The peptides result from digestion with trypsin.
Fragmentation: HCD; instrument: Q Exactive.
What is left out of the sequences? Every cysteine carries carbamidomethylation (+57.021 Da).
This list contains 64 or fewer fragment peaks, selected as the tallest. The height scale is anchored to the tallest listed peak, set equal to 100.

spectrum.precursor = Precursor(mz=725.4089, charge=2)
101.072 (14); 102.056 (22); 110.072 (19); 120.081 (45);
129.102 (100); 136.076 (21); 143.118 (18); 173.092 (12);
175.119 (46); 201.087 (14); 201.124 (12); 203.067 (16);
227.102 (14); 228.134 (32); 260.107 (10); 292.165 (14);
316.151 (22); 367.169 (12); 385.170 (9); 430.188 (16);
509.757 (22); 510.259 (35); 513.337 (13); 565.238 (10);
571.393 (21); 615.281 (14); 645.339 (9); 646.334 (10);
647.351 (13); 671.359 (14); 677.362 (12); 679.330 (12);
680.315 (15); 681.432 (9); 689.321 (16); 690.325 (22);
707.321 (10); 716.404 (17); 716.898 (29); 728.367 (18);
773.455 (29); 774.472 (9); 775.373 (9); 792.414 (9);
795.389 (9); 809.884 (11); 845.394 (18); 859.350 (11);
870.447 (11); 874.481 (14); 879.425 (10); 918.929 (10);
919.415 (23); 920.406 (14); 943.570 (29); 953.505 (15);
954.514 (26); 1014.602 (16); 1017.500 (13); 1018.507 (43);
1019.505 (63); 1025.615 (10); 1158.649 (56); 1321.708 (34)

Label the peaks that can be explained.
175.12 = y1 | 571.39 = y5 | 773.46 = y7 | 943.57 = y9 | 1014.60 = y10 | 1158.65 = y12 | 1321.71 = y13 | 292.17 = b2 | 677.36 = b7 | 879.43 = b9 | 716.40 = parent-H2O^2 | 716.90 = parent-NH3^2 | 316.15 = int ISD | 136.08 = immonium Y

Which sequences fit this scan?
KYGSAGISDVLIAR
Match confidence: very strong
Other contenders: none

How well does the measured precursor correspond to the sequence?
Since the calculated m/z is 725.4066, the error works out to +3.1 ppm.

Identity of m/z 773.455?
It is y7 at m/z 773.455: the last 7 residues (SDVLIAR), charge 1+.

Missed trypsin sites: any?
Yes, 1: after K1.